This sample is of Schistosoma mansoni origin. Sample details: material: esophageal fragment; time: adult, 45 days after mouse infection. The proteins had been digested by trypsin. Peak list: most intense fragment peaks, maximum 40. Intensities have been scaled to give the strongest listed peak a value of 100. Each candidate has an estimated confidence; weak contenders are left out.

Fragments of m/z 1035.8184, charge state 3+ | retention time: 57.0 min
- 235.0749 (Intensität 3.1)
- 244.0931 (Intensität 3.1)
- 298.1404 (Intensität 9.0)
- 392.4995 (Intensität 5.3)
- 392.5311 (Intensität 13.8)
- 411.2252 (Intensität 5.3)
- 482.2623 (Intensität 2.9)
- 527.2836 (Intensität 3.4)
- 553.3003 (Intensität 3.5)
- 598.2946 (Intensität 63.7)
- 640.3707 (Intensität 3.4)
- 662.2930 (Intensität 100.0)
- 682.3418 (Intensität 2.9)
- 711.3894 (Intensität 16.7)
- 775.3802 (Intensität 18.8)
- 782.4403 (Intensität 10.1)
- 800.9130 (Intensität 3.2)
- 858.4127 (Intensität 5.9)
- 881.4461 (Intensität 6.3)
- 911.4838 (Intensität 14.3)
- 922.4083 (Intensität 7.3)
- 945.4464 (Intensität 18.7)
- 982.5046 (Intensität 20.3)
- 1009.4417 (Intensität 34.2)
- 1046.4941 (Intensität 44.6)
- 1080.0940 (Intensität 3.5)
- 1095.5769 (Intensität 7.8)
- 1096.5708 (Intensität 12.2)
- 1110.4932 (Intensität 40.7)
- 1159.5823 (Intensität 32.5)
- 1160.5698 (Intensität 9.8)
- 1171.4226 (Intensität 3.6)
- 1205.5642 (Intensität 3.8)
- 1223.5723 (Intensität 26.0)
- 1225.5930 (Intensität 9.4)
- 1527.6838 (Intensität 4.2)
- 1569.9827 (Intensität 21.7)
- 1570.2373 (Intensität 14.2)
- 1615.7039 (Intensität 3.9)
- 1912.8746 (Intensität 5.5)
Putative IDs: {"KTPAELAAEANEADDENILTSM[+15.9949]LPENM[+15.9949]R": "very strong"}
Mods: oxidation on M22 and oxidation on M27; Formula: C127H209N35O51S2; Calculated monoisotopic mass: 3104.4278 Da; Intensity explained: 83%; Cleavages seen: 14 of 27; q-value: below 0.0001; Protein match: Complexin, putative (A0A3Q0KFR3); Protein's organism: Schistosoma mansoni; Precursor neutral mass: 3104.433 Da; Order taken from the database: K1-E5, A13-I18, P24-R28
Annotation:
y5 662.2930
y5-CH4SO 598.2946
y9-CH4SO 1046.4941
y9 1110.4932
y8 1009.4417
y10-CH4SO 1159.5823
y10 1223.5723
b10 982.5046
y6 775.3802
y8-CH4SO 945.4464
b7 711.3894
b9 911.4838
b11 1096.5708
b8 782.4403
b12 1225.5930
internal-PAE 298.1404
y7 922.4083
y7-CH4SO 858.4127
internal-PAEL 411.2252
y10-H2O 1205.5642
internal-PAELAA 553.3003
b5 527.2836
b6 640.3707
internal-NE 244.0931
internal-SM[+15.9949] 235.0749
internal-PAELA 482.2623